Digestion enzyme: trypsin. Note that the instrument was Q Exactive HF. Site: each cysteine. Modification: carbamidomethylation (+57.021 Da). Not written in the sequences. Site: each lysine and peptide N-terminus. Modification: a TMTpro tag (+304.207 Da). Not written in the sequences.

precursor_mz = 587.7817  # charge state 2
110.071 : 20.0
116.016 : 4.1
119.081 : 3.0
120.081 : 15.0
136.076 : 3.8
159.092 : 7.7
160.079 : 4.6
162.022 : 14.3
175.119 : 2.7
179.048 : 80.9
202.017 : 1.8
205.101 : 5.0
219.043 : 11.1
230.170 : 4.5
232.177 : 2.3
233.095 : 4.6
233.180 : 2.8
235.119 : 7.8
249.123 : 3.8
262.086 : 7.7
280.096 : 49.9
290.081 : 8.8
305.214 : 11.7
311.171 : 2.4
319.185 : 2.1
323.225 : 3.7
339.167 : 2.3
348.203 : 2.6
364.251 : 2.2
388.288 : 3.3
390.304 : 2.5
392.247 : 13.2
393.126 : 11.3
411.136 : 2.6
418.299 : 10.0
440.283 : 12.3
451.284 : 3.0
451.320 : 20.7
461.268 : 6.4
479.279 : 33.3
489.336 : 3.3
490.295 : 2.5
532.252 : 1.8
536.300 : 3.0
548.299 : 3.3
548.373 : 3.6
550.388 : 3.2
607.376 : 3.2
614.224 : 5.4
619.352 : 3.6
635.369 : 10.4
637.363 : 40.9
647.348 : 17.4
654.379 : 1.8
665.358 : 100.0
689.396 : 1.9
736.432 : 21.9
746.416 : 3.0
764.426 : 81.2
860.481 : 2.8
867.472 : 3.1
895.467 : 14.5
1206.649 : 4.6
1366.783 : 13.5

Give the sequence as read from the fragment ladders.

The precursor, m/z 587.7817 with charge state 2+, has neutral mass 1173.549 Da.

y ions read from the C-terminal end; the starting point is water plus a proton (19.018):
y1 179.048: +160.030 = C(+57.02)
y2 280.096: +101.048 = T
y3 411.136: +131.040 = M
Final y -> MH+: 763.42 = residues left unassigned

b-ion series, N-terminus onward, starting at 1.007 (a proton):
b1 392.247: +391.240 = S with the terminal +304.21
b2 479.279: +87.032 = S
b3 665.358: +186.079 = W
b4 764.426: +99.068 = V
b5 895.467: +131.041 = M
Remainder from the last b ion to MH+ minus water: 261.08 = a mass that would fit C(+57.02) + T, or M(+15.99) + N

Calculated mass 1173.548 Da; matched peptide SSWVMTC.

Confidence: 99%
Interpreted peaks:
b3: 665.358
b4: 764.426
y1: 179.048
y2: 280.096
a3: 637.363
b2: 479.279
a4: 736.432
b3-H2O: 647.348
b5: 895.467
b1: 392.247
intact tag: 305.214
y3-H2O: 393.126
y2-H2O: 262.086
immonium W: 159.092
b2-H2O: 461.268
internal MT-CO: 205.101
internal MT: 233.095
a5: 867.472
a2: 451.284
b4-H2O: 746.416
y3: 411.136
a1: 364.251